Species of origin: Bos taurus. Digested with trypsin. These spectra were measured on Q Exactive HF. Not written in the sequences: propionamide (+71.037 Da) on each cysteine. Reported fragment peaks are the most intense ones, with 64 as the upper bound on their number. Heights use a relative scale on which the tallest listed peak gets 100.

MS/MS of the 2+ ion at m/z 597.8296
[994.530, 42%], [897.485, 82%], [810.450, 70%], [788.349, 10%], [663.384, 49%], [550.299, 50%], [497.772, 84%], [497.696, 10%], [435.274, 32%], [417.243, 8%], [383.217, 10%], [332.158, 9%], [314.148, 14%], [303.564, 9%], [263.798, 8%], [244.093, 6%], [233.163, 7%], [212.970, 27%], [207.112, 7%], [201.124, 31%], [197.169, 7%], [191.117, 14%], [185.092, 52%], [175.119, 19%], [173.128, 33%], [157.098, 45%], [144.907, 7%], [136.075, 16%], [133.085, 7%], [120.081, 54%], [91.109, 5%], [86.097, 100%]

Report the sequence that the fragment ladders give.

With a charge of 2+, the precursor at m/z 597.8296 amounts to 1193.645 Da as a neutral molecule.

y series (read from the C-terminus; start 19.018, water plus a proton):
y1 175.119: +156.101 = R
y3 435.274: +260.155 = tentatively F + L/I, order unknown
y4 550.299: +115.025 = D
y5 663.384: +113.085 = L/I
y6 810.450: +147.066 = F
y7 897.485: +87.035 = S
y8 994.530: +97.045 = P
The last y ion falls 200.12 short of MH+, which corresponds to tentatively L/I + S, or T + V, order unknown

Reading, N- to C-terminus: {200.12}PSFLD{260.155}R (unresolved stretches are given as masses). L = Leu or Ile.

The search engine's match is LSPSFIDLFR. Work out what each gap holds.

200.12 = LS (calculated 200.116)
260.155 = LF (calculated 260.152)
The whole peptide comes to 1193.644 Da, against 1193.645 measured.

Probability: 99%
Fragment assignments:
86.097 imm L/I
497.772 y8++
897.485 y7
810.450 y6
120.081 imm F
185.092 int(SP)
550.299 y4
663.384 y5
157.098 int(SP-CO)
994.530 y8
173.128 a2
435.274 y3
201.124 b2
175.119 y1